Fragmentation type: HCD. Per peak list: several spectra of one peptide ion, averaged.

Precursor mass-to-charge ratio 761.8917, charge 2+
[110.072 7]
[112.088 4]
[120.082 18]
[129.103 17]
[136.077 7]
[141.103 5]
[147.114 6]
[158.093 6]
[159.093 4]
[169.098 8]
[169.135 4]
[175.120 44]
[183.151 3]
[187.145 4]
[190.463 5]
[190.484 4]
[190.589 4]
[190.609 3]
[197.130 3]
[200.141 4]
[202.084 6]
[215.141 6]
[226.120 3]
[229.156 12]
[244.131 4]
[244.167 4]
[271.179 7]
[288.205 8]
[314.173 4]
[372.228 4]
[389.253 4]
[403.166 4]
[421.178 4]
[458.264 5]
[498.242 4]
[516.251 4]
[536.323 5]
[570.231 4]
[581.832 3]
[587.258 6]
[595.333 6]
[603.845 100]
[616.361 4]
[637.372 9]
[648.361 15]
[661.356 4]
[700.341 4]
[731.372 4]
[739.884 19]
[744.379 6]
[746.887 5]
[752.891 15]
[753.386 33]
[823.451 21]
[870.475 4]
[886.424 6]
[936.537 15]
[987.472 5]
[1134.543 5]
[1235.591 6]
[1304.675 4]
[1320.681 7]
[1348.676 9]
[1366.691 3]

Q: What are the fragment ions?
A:
112.09	immonium R-NH3
120.08	immonium F
158.09	y1-NH3
159.09	immonium W
175.12	y1
187.15	internal TL-CO
197.13	internal TL-H2O
202.08	b2
215.14	internal TL
271.18	y2-NH3
288.21	y2
372.23	y3-NH3
389.25	y3
536.32	y4
570.23	b5-NH3
587.26	b5
595.33	y9-NH3²⁺
603.85	y9²⁺
637.37	y5
661.36	y10²⁺
700.34	b6
752.89	precursor-H2O²⁺
753.39	precursor-NH3²⁺
823.45	y6
886.42	b7
936.54	y7
987.47	b8
1134.54	b9
1235.59	b10
1304.68	y10-NH3
1320.68	a11
1348.68	b11

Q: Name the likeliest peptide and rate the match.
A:
* SNDNRIWTFTLR 0.99

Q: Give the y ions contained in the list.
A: y1, y2, y3, y4, y5, y6, y7, y9 and y10.

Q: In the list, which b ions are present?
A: b2, b5, b6, b7, b8, b9, b10 and b11.

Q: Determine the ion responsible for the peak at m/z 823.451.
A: The peak at m/z 823.451 is the ion y6, which here means the last 6 residues (WTFTLR), charge 1+.